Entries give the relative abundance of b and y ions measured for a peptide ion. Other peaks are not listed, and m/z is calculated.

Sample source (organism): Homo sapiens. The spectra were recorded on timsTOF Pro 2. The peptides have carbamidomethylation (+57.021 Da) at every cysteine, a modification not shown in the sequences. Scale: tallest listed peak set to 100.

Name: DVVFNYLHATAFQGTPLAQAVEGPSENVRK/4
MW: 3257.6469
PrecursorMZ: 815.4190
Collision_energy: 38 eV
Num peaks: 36
303.214 59 y2
314.171 69 b3
443.741 61 y8^2
461.239 63 b4
508.262 73 y9^2
516.325 44 y4
657.344 89 y12^2
689.843 78 b12^2
692.863 50 y13^2
732.400 30 y6
738.346 31 b6
749.405 55 y14^2
753.872 73 b13^2
782.383 81 b14^2
797.931 100 y15^2
829.453 5 y7
832.907 38 b15^2
848.455 48 y16^2
876.966 75 y17^2
886.474 16 y8
940.995 43 y18^2
1015.517 46 y9
1050.048 62 y20^2
1059.526 33 b9
1100.572 41 y21^2
1114.585 21 y10
1136.090 49 y22^2
1160.573 14 b10
1185.622 33 y11
1215.608 36 b23^2
1231.611 39 b11
1313.681 28 y12
1378.679 31 b12
1478.727 39 b28^2
1506.738 33 b13
1664.807 17 b15

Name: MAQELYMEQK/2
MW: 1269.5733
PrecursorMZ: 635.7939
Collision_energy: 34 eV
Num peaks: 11
275.171 43 y2
331.143 77 b3
404.214 77 y3
460.186 41 b4
535.254 77 y4
573.270 66 b5
698.318 89 y5
811.402 100 y6
940.444 44 y7
1068.503 36 y8
1139.540 52 y9

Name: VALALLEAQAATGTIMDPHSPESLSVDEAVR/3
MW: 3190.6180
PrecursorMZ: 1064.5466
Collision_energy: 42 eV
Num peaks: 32
284.197 57 b3
355.234 62 b4
468.318 66 b5
581.402 93 b6
589.294 47 y5
710.445 45 b7
713.352 74 y13^2
761.878 68 y14^2
775.394 56 y7
781.482 84 b8
819.392 53 y15^2
884.912 97 y16^2
909.540 73 b9
941.454 73 y17^2
952.501 46 b19^2
980.578 5 b10
996.017 76 b20^2
1020.489 77 y19^2
1051.615 6 b11
1071.013 100 y20^2
1106.531 63 y21^2
1142.050 73 y22^2
1152.662 47 b12
1206.079 33 y23^2
1241.598 41 y24^2
1252.639 32 b25^2
1288.638 42 y12
1306.119 67 y25^2
1310.731 38 b14
1362.661 51 y26^2
1419.203 53 y27^2
1554.856 40 b16

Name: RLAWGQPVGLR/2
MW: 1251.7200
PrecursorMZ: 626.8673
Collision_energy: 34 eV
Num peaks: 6
712.389 72 b6
726.426 100 y7
908.510 86 b8
912.505 9 y8
1078.616 75 b10
1096.626 25 y10

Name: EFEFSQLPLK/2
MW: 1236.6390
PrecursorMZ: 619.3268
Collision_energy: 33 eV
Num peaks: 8
357.250 63 y3
406.161 57 b3
470.334 26 y4
598.392 55 y5
685.424 100 y6
768.320 50 b6
832.493 91 y7
961.535 79 y8

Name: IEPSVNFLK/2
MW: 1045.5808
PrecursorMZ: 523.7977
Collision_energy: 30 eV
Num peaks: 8
243.134 20 b2
407.265 46 y3
521.308 31 y4
620.377 28 y5
707.409 30 y6
787.398 24 b7
804.461 100 y7
933.504 29 y8

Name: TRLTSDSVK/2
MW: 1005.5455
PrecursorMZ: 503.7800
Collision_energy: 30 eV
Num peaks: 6
333.213 92 y3
535.272 91 y5
674.347 58 b6
749.404 66 y7
761.379 98 b7
860.447 100 b8